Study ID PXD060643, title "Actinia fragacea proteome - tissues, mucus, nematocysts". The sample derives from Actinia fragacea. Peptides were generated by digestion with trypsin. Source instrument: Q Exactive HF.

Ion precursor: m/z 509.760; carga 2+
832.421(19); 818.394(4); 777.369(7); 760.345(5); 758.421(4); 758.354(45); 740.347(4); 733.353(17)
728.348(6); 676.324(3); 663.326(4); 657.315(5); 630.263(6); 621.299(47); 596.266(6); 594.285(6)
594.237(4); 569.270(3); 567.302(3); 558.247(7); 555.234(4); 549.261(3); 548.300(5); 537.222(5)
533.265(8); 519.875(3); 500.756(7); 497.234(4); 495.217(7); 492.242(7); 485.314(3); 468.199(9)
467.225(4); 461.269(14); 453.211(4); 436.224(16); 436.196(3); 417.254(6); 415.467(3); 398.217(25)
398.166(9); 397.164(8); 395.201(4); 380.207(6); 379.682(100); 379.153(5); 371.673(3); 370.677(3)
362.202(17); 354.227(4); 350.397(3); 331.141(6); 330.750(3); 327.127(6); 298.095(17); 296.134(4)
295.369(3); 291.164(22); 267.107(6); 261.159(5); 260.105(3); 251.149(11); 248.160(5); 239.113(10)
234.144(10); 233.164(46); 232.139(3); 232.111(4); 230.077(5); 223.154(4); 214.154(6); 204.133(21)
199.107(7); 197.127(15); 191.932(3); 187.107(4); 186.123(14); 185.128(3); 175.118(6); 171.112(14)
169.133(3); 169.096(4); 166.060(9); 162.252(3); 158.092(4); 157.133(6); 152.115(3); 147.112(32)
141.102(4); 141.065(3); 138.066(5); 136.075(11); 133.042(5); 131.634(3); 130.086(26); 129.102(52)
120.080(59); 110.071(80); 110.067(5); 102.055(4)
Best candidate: FLHC(cam)VASGK
P(correct): 99%
Formula: C45H71N13O12S
Explained intensity: 68%
Bond coverage: 8 of 8
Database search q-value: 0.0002
Protein match: Fibronectin type III domain-containing protein-like (LOC116286544, A0A6P8GZP3)
Protein positions: 263-271
Matched peaks: H immonium 110.071, F immonium 120.080, y1-H2O 129.102, y1-NH3 130.086, C(cam) immonium 133.042, y1 147.112, VA internal 171.112, y2-H2O 186.123, y2-NH3 187.107, y2 204.133, LH-CO internal 223.154, C(cam)V-CO internal 232.111, a2 233.164, LH internal 251.149, C(cam)V internal 260.105, b2 261.159, y3 291.164, HC(cam) internal 298.095, C(cam)VA internal 331.141, y4 362.202, y7-H2O++ 370.677, y7++ 379.682, b3-H2O 380.207, HC(cam)V internal 397.164, b3 398.217, y8++ 436.224, y5 461.269, HC(cam)VA internal 468.199, precursor-H2O++ 500.756, b4 558.247, y6 621.299, b5 657.315, b6 728.348, y7-H2O 740.347, y7 758.354